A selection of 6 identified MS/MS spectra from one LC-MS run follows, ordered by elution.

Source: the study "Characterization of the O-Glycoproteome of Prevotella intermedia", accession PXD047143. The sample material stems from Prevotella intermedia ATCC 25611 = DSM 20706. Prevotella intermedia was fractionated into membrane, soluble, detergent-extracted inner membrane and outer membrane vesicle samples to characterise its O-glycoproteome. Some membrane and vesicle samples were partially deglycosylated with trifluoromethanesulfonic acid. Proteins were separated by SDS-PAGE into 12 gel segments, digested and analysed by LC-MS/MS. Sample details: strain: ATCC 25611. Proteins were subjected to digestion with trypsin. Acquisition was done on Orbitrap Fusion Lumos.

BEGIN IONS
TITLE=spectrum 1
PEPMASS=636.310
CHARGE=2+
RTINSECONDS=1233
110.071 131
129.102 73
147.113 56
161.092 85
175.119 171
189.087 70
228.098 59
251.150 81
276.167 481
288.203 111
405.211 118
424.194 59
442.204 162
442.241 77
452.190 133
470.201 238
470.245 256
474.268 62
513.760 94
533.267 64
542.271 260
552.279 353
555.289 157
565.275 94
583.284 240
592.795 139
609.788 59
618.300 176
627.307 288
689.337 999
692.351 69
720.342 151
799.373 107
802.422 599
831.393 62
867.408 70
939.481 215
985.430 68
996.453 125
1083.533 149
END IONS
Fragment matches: y1 +R 175.119; y2 +T 276.167; y3 +E 405.211; y4 +F 552.279; y5 +H 689.337; y6 +L 802.422; y7 +H 939.481; y7^2 470.245; y8^2 +S 513.760; y9 +G 1083.533; y9^2 542.271; y10^2 +T 592.795; b2 +ST 189.087; b5 +GSH 470.201; b6 +L 583.284; b7 +H 720.342; b8 +F 867.408; b9 +E 996.453; y9-18^2 533.267; b3-18 228.098; b5-18 452.190; b6-18 565.275; a2 161.092; a5 442.204; a6 555.289; a7 692.351; parent-18^2 627.307; HL internal 251.150; immonium H 110.071
First choice: STGSHLHFETR
Estimated confidence: very high, 99%
Mods: none | Share of listed intensity explained: 87% | Stretches of unproven order: none

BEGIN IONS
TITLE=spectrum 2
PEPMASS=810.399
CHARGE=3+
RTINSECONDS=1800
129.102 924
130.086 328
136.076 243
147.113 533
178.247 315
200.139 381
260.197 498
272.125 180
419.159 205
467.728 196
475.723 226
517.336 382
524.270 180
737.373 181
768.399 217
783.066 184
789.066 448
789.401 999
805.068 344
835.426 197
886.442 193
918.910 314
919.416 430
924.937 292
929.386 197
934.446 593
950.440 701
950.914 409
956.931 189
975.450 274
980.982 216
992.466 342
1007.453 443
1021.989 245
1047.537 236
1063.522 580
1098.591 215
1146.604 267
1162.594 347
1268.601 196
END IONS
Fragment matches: y1 +K 147.113; y2 +I 260.197; y4 +KE 517.336; y8 992.466; b8 950.440; b8^2 475.723; b9 +L 1063.522; b10 +V 1162.594; b16^2 956.931; y1-18 129.102; y1-17 130.086; y8-17 975.450; b8-64 886.442; b10-64 1098.591; parent-64^3 789.066; immonium Y 136.076; parent-64^3 iso1 789.401
First choice: RPGLM(+15.99)YTDLVM(+15.99)KDMNDKEIK
Estimated confidence: high, 85%
Other possibilities: something unlisted (very low, 15%)
Mods: oxidation on M5 and oxidation on M11 | Share of listed intensity explained: 54% | Stretches of unproven order: R1-D8, M11-K12, D13-D16, K17-E18

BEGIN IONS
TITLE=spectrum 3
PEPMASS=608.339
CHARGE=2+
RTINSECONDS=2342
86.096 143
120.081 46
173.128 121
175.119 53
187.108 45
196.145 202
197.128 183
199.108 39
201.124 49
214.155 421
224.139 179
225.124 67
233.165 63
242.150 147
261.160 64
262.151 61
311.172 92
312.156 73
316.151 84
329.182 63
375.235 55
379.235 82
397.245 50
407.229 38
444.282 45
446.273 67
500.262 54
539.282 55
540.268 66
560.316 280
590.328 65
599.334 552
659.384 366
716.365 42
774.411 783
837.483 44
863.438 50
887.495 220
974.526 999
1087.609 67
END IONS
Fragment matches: y1 +R 175.119; y2 +S 262.151; y3 +L 375.235; y4 +A 446.273; y5 +N 560.316; y6 +V 659.384; y7 +D 774.411; y8 +I 887.495; y9 +S 974.526; y10 +L 1087.609; b2 +QL 242.150; b3 +S 329.182; b2-18 224.139; b2-17 225.124; b3-18 311.172; b3-17 312.156; b5-18 539.282; b5-17 540.268; a2 214.155; parent-18^2 599.334; LS-28 internal 173.128; LS internal 201.124; SID internal 316.151; immonium L/I 86.096
First choice: QLSIDVNALSR
Estimated confidence: very high, 99%
Mods: none | Share of listed intensity explained: 82% | Stretches of unproven order: none

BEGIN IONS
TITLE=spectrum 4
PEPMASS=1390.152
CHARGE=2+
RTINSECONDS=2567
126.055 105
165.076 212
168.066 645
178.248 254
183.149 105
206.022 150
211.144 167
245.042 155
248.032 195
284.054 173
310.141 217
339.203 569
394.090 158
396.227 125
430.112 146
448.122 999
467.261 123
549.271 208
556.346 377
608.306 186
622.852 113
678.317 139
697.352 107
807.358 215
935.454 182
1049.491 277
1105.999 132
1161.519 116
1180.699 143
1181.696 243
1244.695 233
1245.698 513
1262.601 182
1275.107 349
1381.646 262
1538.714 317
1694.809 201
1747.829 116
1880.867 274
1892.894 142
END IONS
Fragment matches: y4 549.271; y5 +E 678.317; y6 +E 807.358; y7 +K 935.454; y8 +N 1049.491; y10 +NV 1262.601; y12 +FE 1538.714; y14 +GV 1694.809; y16 +GE 1880.867; y20^2 1105.999; y23^2 +PLQ 1275.107; b7 697.352; y21-17^2 1161.519; b3-18 310.141; b6-18 608.306; parent-17^2 1381.646; PLQ internal 339.203; PLQG internal 396.227; PLQGA internal 467.261
First choice: ETPLQGAAMGEGVFENVNKEEC(+57.02)ELK
Estimated confidence: very high, 99%
Mods: carbamidomethylation on C22 | Share of listed intensity explained: 44% | Stretches of unproven order: E1-T2, P3-Q5, G6-A7, A8-M9, G10-E11, G12-V13, F14-E15, N16-V17, C22-K25

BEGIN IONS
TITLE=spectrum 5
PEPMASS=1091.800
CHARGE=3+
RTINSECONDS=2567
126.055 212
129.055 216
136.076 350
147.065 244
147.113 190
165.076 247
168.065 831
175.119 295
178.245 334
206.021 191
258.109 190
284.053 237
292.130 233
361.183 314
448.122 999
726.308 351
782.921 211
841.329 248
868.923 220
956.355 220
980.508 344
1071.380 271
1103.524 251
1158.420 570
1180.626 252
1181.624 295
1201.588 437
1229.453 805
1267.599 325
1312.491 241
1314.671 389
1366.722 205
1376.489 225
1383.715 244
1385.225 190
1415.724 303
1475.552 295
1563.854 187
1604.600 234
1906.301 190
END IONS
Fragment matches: y1 +R 175.119; y3 +AD 361.183; y6 +SYD 726.308; y7 +D 841.329; y8 +D 956.355; y9 +D 1071.380; y10 +S 1158.420; y11 +A 1229.453; y12 +M(+15.99) 1376.489; b10 1201.588; b11 +I 1314.671; y12-64 1312.491; y13-64 1475.552; y14-64 1604.600; immonium Y 136.076
First choice: KLC(+57.02)DQIEQSVIYQEYM(+15.99)ASDDDSYDADR
Estimated confidence: high, 90%
Mods: carbamidomethylation on C3 and oxidation on M16 | Share of listed intensity explained: 42% | Stretches of unproven order: K1-V10, Y12-Y15, S22-D24, A25-D26

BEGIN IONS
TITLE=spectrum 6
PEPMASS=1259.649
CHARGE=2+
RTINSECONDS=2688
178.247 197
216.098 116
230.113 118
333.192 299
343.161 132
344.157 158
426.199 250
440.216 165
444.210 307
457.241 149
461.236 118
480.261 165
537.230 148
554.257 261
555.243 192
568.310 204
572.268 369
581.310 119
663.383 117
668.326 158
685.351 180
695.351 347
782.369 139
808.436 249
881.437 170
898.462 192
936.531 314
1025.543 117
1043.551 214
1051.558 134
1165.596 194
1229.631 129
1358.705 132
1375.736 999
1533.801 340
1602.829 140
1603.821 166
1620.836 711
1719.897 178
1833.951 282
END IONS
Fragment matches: y2 +WK 333.192; y3 +F 480.261; y4 +T 581.310; y5 +N 695.351; y6 +L 808.436; y7 +K 936.531; y8 +D 1051.558; y9 +N 1165.596; y11 +PL 1375.736; y13 +GT 1533.801; y14 +S 1620.836; y15 +V 1719.897; y16 +N 1833.951; b3 +LDN 343.161; b4 +T 444.210; b5 +Q 572.268; b6 +L 685.351; b8 +NV 898.462; y11-17 1358.705; y14-18 1602.829; y14-17 1603.821; b4-18 426.199; b5-18 554.257; b5-17 555.243; b6-17 668.326; b7-17 782.369; b8-17 881.437; NT internal 216.098; TQ internal 230.113; NTQ internal 344.157; PLND internal 440.216; NTQL internal 457.241; PLNDK internal 568.310
First choice: LDNTQLNVSGTPLNDKLNTFWK
Estimated confidence: very high, 99%
Mods: none | Share of listed intensity explained: 89% | Stretches of unproven order: L1-N3, G10-T11, P12-L13, W21-K22